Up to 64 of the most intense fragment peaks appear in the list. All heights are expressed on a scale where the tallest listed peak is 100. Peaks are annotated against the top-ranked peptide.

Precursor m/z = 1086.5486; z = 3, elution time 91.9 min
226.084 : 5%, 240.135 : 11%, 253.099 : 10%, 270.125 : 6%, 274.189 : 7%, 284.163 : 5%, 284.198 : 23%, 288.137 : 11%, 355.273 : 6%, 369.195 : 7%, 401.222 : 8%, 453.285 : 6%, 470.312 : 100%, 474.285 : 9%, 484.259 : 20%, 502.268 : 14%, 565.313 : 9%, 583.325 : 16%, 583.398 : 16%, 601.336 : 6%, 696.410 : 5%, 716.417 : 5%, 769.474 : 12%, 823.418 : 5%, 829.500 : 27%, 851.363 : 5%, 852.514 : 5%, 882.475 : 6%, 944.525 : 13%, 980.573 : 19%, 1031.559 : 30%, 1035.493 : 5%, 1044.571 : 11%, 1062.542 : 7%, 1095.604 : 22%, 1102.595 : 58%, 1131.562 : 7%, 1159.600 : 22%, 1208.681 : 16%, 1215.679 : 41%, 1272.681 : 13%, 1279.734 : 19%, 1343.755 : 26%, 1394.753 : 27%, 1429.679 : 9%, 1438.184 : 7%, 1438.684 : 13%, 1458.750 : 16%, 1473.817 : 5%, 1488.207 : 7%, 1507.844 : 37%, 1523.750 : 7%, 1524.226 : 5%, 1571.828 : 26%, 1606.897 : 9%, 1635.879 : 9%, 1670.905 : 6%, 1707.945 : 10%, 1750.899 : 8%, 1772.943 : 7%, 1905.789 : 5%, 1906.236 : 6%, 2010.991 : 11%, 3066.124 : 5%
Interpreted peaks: 474.285 = y3 +WIR, 716.417 = y5 +LE, 829.500 = y6 +L, 944.525 = y7 +D, 1031.559 = y8 +S, 1102.595 = y9 +A, 1215.679 = y10 +L, 1635.879 = y13 +YEK, 1750.899 = y14 +D, 2010.991 = y16 +ME, 1062.542 = y17^2 +L, 1438.184 = y23^2, 284.198 = b3 +VLA, 1429.679 = y23-NH3^2, 1438.684 = y23^2 isotope
Top hit: VLAVNQENEHLMEDYEKLASDLLEWIR
P(correct): 0.99
Runners-up: none found
Molecular formula: C144H225N37O47S
Precursor mass error: +5.1 ppm
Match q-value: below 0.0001
Protein: Alpha-actinin-4 (ACTN4, O43707)
Location: 284-310
Neutral mass: 3256.624 Da
Order taken from the database: V1-A3, N5-H10, M12-E13, Y15-K17, L23-E24, W25-R27
Probably co-isolated: TLWTVLDAIDQM(+15.99)WLPVVR (2+), giving 274.189 = y2, 401.222 = b3, 470.312 = y4, 502.268 = b4, 583.398 = y5, 601.336 = b5, 769.474 = y6, 1044.571 = y8, 1159.600 = y9, 1272.681 = y10, 1458.750 = y12, 1571.828 = y13, 1670.905 = y14

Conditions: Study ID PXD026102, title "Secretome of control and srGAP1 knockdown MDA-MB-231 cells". Sampled organism(s): Homo sapiens. Sample details: strain: MDA-MB-231; material: conditioned medium (secretome); health: breast cancer; time: 48 h conditioning. Cleavage enzyme: trypsin. Run on Q Exactive HF.